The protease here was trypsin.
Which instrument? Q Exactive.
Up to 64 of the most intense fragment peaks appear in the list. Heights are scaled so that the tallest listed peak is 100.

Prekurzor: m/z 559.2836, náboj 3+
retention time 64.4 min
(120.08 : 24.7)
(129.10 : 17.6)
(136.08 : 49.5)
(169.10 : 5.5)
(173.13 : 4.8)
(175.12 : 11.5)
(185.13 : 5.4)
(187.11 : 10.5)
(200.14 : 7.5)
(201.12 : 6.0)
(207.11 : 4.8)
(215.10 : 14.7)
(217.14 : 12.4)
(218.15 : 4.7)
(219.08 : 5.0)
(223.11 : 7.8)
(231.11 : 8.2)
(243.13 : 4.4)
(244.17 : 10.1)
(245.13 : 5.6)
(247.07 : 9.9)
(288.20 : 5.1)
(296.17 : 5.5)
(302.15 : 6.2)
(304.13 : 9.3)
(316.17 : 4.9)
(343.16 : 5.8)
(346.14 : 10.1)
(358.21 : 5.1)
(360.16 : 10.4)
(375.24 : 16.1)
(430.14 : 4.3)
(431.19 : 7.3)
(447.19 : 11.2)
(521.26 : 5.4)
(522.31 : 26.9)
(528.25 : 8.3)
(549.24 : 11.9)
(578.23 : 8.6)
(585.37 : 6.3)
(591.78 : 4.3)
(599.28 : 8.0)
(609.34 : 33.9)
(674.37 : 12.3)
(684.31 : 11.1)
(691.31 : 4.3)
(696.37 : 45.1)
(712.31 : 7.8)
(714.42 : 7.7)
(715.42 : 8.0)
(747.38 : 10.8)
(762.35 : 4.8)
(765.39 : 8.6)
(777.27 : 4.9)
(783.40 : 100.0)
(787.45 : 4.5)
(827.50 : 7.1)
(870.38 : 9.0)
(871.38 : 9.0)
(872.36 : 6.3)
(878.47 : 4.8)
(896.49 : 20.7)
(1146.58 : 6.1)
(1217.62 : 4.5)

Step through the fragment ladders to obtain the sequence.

The neutral mass calculated from the precursor m/z 559.2836 and charge 3+ is 1674.829 Da.

y series (read from the C-terminus; start 19.018, water plus a proton):
y1 175.12: +156.10 = R
y2 288.20: +113.08 = L/I
y3 375.24: +87.04 = S
y4 522.31: +147.07 = F
y5 609.34: +87.03 = S
y6 696.37: +87.03 = S
y7 783.40: +87.03 = S
y8 896.49: +113.09 = L/I
y10 1146.58: +250.09 = a gap that could be S + Y
y11 1217.62: +71.04 = A
Delta (MH+ - last y): 458.22 = an unread stretch

Stepping through the b ions from the N-terminus, beginning from a proton (1.007):
b2 215.10: +214.09 = a gap that could be D + V
b3 346.14: +131.04 = M

The complement of y 1217.62 lies 113.08 from b 346.14: L/I

Reading, N- to C-terminus: {214.09}MLA{250.09}LSSSFSLR (unresolved stretches are given as masses). Read L as L or I.

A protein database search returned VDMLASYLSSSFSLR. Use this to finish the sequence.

- VD: calculated 214.095, observed 214.09
- SY: calculated 250.095, observed 250.09
The whole peptide comes to 1674.829 Da, against 1674.829 measured.

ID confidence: near certain, 99%
Peak identities: 783.40 y7, 136.08 imm(Y), 696.37 y6, 609.34 y5, 522.31 y4, 120.08 imm(F), 896.49 y8, 375.24 y3, 215.10 b2, 217.14 int(ML-CO), 175.12 y1, 187.11 a2, 360.16 int(DML), 346.14 b3, 247.07 int(DM), 765.39 y7-H2O, 599.28 b6-H2O, 1146.58 y10, 201.12 int(LS), 245.13 int(ML), 296.17 y5-H2O^2, 185.13 int(LA), 288.20 y2, 358.21 y3-NH3, 219.08 int(DM-CO), 316.17 int(MLA), 762.35 b7-H2O, 878.47 y8-H2O, 173.13 int(LS-CO), 1217.62 y11
Looks chimeric with: DRYGGYTGVFTALLEAAAKPK/4 at m/z 557.80, with 244.17 y2, 549.24 b5, 585.37 y6, 712.31 b6, 714.42 y7, 827.50 y8, 870.38 b8